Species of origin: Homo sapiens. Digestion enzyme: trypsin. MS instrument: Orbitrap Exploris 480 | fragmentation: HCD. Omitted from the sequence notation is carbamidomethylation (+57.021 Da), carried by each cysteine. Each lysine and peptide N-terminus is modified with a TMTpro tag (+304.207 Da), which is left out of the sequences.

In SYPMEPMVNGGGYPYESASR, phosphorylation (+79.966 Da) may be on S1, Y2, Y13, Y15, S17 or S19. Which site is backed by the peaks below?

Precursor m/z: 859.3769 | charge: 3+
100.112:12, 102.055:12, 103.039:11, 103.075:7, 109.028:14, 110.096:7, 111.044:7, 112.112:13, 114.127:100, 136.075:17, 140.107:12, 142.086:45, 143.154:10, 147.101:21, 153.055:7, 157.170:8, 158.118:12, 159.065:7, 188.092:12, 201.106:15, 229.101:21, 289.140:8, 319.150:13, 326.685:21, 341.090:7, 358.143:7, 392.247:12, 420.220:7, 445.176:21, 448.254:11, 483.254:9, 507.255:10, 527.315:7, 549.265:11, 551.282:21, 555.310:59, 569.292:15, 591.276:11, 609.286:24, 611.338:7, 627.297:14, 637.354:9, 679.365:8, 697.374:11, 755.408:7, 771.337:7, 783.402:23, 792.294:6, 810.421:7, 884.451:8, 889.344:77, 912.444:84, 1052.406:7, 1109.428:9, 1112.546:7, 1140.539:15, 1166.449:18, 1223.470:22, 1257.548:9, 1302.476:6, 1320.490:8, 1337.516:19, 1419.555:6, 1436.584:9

Looking at y(7)++ at 445.176, y(6) at 792.294 and y(7) at 889.344, the match is with Y15, not with Y13. Placement on Y15 fits y(4) at 420.220 and y(5) at 549.265; placement on S17 does not. The ion evidence from y(4) at 420.220 and y(5) at 549.265 matches a modified Y15 and not a modification on S19. So it is Y15: SYPMEPMVNGGGYPY(ph)ESASR.

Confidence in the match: very strong, 99%
Identified fragments: {"420.220": "y(4)", "549.265": "y(5)", "792.294": "y(6)", "889.344": "y(7)", "445.176": "y(7)++", "1052.406": "y(8)", "1109.428": "y(9)", "1166.449": "y(10)", "1223.470": "y(11)", "1337.516": "y(12)", "1436.584": "y(13)", "392.247": "b(1)", "555.310": "b(2)", "783.402": "b(4)", "912.444": "b(5)", "1140.539": "b(7)", "1320.490": "y(12)-NH3", "1419.555": "y(13)-NH3", "527.315": "a(2)", "755.408": "a(4)", "884.451": "a(5)", "1112.546": "a(7)", "201.106": "PM-CO internal", "229.101": "PM internal", "341.090": "PY(ph) internal", "358.143": "PME internal", "102.055": "immonium E", "136.075": "immonium Y"}